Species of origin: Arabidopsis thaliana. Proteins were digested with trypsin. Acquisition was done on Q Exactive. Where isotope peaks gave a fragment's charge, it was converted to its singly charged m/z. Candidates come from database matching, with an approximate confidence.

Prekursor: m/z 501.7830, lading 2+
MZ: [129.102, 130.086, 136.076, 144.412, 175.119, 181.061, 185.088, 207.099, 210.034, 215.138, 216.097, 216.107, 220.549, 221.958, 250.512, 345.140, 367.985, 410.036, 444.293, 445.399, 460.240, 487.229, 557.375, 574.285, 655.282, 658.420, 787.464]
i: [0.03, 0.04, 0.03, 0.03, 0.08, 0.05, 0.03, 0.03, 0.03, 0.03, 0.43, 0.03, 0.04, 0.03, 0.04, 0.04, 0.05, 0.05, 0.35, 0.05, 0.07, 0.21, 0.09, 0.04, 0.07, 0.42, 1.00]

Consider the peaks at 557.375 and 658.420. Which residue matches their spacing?
Spacing 101.045 -> threonine (T), residue mass 101.048.

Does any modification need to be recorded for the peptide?
No modification to report.

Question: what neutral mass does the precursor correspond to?
The m/z less the proton mass (1.00728), all multiplied by 2, is 1001.551 Da.

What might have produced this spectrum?
SQETLGLVR
Match confidence: 99%

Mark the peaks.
{"y1": 175.119, "internal-TL": 215.138, "b2": 216.097, "b3": 345.140, "y4": 444.293, "y5": 557.375, "y6": 658.420, "y7": 787.464}

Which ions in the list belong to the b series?
b2 and b3.

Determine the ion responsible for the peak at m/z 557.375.
It is y5 at m/z 557.375: the last 5 residues (LGLVR), charge 1+.